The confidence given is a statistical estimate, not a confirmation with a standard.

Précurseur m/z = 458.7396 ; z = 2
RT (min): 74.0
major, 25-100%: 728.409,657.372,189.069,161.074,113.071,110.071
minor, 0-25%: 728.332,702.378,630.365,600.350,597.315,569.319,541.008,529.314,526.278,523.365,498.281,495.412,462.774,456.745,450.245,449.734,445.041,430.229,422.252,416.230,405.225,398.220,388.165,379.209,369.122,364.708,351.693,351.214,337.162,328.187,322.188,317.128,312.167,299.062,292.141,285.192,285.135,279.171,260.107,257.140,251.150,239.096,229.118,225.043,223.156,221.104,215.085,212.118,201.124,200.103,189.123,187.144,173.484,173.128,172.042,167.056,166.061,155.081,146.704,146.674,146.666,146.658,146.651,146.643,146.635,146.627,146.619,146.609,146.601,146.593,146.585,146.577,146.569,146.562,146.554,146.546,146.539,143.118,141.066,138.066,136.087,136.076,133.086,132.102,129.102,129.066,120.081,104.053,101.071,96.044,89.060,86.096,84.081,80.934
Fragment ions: {"86.096": "immonium L/I", "101.071": "internal AG-CO", "104.053": "immonium M", "110.071": "immonium H", "120.081": "immonium F", "129.066": "internal AG", "132.102": "y(1)", "161.074": "a(2)", "189.069": "b(2)", "200.103": "internal AGA", "223.156": "internal IH-CO", "251.150": "internal IH", "257.140": "internal HF-CO", "260.107": "b(3)", "279.171": "y(2)", "285.135": "internal HF", "317.128": "b(4)", "322.188": "internal AIH", "364.708": "y(7)^2", "379.209": "internal GAIH", "388.165": "b(5)", "398.220": "y(3)-H2O", "416.230": "y(3)", "430.229": "y(8)^2", "449.734": "precursor-H2O^2", "529.314": "y(4)", "600.350": "y(5)", "657.372": "y(6)", "728.409": "y(7)"}
Ranking: {"GMAGAIHFL": 0.99}
Precursor error: +1.1 ppm
Explained intensity: 54%
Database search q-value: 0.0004
Protein match: LanC-like protein 2 (LANCL2, Q9NS86)
Location: 420-428
Residues whose order the peaks leave open: none

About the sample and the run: Origin (species): Homo sapiens. Sample details: run type: fraction series; strain: SK-N-MC expressing HLA-A*02:01; material: cells; health: Ewing sarcoma; treatment: interferon gamma; dose: 100 IU/mL; time: 24 h; extract: HLA class I peptides (bb7.2 immunoprecipitation); fraction: 8. No protease was used to prepare these peptides. Note that the data were acquired on Orbitrap Fusion with HCD fragmentation.